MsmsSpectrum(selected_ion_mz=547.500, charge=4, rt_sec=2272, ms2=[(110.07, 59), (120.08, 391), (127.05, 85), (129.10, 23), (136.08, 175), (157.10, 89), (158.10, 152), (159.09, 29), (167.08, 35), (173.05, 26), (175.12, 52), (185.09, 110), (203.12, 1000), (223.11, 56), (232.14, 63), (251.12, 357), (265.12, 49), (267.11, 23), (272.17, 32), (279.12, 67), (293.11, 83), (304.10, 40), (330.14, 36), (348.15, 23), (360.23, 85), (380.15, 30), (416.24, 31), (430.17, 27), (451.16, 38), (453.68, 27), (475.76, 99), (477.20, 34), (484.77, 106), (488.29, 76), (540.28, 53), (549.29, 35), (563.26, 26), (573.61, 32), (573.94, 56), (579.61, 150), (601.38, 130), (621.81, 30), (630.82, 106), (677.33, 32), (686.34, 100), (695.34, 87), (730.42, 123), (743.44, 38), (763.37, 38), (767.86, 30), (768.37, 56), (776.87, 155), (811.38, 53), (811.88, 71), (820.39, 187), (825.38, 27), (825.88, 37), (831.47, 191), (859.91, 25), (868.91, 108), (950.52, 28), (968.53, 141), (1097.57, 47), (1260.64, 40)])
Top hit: FMGDPSYEYEHTELQKVN
Chance of being right: 99%
Molecular formula: C97H139N23O33S | Calculated mass: 2185.9626 Da | Matched intensity: 66% | Backbone bonds with an ion: 12 of 17 | Protein match: Radial spoke head protein 9 homolog (RSPH9, Q9H1X1) | Protein positions: 103-120 | Stretches of unproven order: F1-M2, G3-D4, Q15-N18
Marked peaks:
  488.29 y4+
  601.38 y5+
  730.42 y6+
  831.47 y7+
  416.24 y7++
  968.53 y8+
  484.77 y8++
  1097.57 y9+
  549.29 y9++
  1260.64 y10+
  630.82 y10++
  695.34 y11++
  776.87 y12++
  820.39 y13++
  868.91 y14++
  579.61 y14+++
  279.12 b2+
  451.16 b4+
  950.52 y8-H2O+
  475.76 y8-H2O++
  540.28 y9-H2O++
  621.81 y10-H2O++
  686.34 y11-H2O++
  767.86 y12-H2O++
  768.37 y12-NH3++
  811.38 y13-H2O++
  811.88 y13-NH3++
  859.91 y14-H2O++
  251.12 a2+
  157.10 internal PS-CO
  167.08 internal PS-H2O
  185.09 internal PS
  265.12 internal YE-CO
  267.11 internal EH
  293.11 internal YE
  304.10 internal MGD
  380.15 internal SYE
  477.20 internal PSYE
  110.07 imm. H
  120.08 imm. F
  136.08 imm. Y

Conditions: Sampled organism(s): Homo sapiens. Fragmentation method: HCD.